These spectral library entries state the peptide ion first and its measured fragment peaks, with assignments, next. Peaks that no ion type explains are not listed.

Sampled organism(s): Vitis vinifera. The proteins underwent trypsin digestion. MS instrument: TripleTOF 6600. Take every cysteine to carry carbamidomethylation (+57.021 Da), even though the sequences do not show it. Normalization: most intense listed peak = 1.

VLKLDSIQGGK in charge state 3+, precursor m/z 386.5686
147.113:0.084 = y1
185.165:0.443 = a2
213.158:0.425 = b2
261.154:0.227 = y3
371.205:0.227 = y4-H2O
389.211:1.000 = y4
473.268:0.548 = y9^2
638.387:0.156 = b6-H2O
656.393:0.299 = b6
704.353:0.350 = y7
Conf.: 99%

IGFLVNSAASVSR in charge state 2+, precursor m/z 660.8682
120.080:0.721 = immonium F
171.113:0.068 = b2
177.102:0.032 = internal GF-CO
185.163:0.055 = internal LV-CO
205.096:0.068 = internal GF
213.159:0.027 = internal LV
233.162:0.069 = internal FL-CO
261.157:0.088 = internal FL
262.150:0.052 = y2
290.186:0.025 = a3
318.180:0.673 = b3
361.215:0.031 = y3
403.267:0.152 = a4
417.249:0.147 = internal GFLV
431.263:0.119 = b4
448.251:0.066 = y4
502.336:0.070 = a5
519.288:0.119 = y5
530.329:0.029 = b5
590.320:0.122 = y6
677.354:0.215 = y7
773.389:0.030 = y8-H2O
774.364:0.056 = y8-NH3
791.396:1.000 = y8
873.441:0.060 = y9-NH3
890.465:0.603 = y9
1003.547:0.215 = y10
1150.619:0.031 = y11
1207.647:0.094 = y12
Conf.: 99%

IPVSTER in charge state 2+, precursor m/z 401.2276
169.131:0.118 = internal PV-CO
175.122:0.024 = y1
183.148:0.025 = a2
197.131:0.134 = internal PV
211.144:0.071 = b2
287.138:0.012 = y2-NH3
310.206:0.012 = b3
344.683:1.000 = y6^2
405.199:0.012 = y3
492.237:0.437 = y4
591.307:0.274 = y5
592.318:0.077 = y5 13C
688.360:0.362 = y6
Conf.: 99%